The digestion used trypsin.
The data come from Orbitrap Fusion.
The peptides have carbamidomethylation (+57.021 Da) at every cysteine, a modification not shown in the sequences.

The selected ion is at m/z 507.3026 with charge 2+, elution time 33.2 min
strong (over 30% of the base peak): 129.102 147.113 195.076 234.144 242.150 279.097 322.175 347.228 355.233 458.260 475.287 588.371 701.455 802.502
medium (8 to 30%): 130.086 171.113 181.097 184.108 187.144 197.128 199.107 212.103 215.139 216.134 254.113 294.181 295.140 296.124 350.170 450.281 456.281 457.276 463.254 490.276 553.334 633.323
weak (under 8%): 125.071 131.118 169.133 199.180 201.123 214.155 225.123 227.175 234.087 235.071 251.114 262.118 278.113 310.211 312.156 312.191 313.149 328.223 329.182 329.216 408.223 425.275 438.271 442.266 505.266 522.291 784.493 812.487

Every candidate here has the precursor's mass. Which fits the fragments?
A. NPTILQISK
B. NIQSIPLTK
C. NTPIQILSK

Selected: A, NPTILQISK.

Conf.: high
Matched peaks:
m/z 129.10: y1-H2O
m/z 130.09: y1-NH3
m/z 147.11: y1
m/z 171.11: int(PT-CO)
m/z 181.10: int(PT-H2O)
m/z 184.11: a2
m/z 187.14: int(TI-CO)
m/z 195.08: b2-NH3
m/z 197.13: int(TI-H2O)
m/z 199.11: int(PT)
m/z 199.18: int(IL-CO)
m/z 201.12: int(IS)
m/z 212.10: b2
m/z 214.16: int(LQ-CO)
m/z 215.14: int(TI)
m/z 216.13: y2-H2O
m/z 227.18: int(IL)
m/z 234.14: y2
m/z 242.15: int(LQ)
m/z 294.18: int(PTI-H2O)
m/z 295.14: b3-H2O
m/z 296.12: b3-NH3
m/z 310.21: int(TIL-H2O)
m/z 312.19: int(PTI)
m/z 313.15: b3
m/z 328.22: int(TIL)
m/z 329.18: int(QIS)
m/z 329.22: y3-H2O
m/z 347.23: y3
m/z 355.23: int(ILQ)
m/z 408.22: b4-H2O
m/z 425.28: int(PTIL)
m/z 442.27: int(LQIS)
m/z 450.28: y8++
m/z 456.28: int(TILQ)
m/z 457.28: y4-H2O
m/z 458.26: y4-NH3
m/z 475.29: y4
m/z 522.29: b5-NH3
m/z 553.33: int(PTILQ)
m/z 588.37: y5
m/z 701.46: y6
m/z 784.49: y7-H2O
m/z 802.50: y7